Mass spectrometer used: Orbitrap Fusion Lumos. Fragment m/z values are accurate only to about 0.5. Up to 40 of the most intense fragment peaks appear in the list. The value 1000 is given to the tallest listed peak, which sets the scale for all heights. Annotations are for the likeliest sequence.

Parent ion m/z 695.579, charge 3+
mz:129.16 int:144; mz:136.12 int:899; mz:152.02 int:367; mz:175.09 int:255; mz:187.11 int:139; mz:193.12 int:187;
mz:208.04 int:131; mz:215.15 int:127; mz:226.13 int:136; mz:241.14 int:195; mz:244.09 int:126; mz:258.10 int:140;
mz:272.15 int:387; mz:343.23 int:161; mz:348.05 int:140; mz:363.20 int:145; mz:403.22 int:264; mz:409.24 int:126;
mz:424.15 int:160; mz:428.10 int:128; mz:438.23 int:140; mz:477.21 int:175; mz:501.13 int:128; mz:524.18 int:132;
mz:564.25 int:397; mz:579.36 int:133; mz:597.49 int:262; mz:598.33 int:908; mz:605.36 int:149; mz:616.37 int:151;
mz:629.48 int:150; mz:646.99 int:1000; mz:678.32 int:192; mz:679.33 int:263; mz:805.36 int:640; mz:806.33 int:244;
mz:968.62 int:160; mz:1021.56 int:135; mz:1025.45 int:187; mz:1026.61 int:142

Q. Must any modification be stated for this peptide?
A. Yes: phosphorylation on S13.

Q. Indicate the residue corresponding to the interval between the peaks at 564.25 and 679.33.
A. Observed 115.08, residue mass 115.03, matched to aspartate (D).

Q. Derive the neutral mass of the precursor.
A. 2083.715 Da, which is the difference m/z − 1.00728 multiplied by 3.

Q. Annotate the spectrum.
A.
| m/z | ion |
|---|---|
| 175.09 | y1 +R |
| 363.20 | y3 +TS |
| 477.21 | y4 +N |
| 564.25 | y5 +S |
| 679.33 | y6 +D |
| 244.09 | y2-H2O |
| 403.22 | y8-H3PO4²⁺ |
| 1025.45 | y10-H3PO4 |
| 241.14 | b2-H2O |
| 501.13 | b10-H2O²⁺ |
| 136.12 | imm Y |
| 1026.61 | y10-H3PO4+i |

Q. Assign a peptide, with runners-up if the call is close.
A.
1. EEEGDSEGEGYGS[+79.9663]DSNTSR | strong, 95%

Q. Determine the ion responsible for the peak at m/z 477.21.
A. The peak at m/z 477.21 is y4: the last 4 residues (NTSR), charge 1+.

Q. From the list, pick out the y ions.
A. y1, y3, y4, y5 and y6.

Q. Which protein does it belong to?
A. Testis-expressed protein 2 (Tex2, Q6ZPJ0), residues 346 to 364.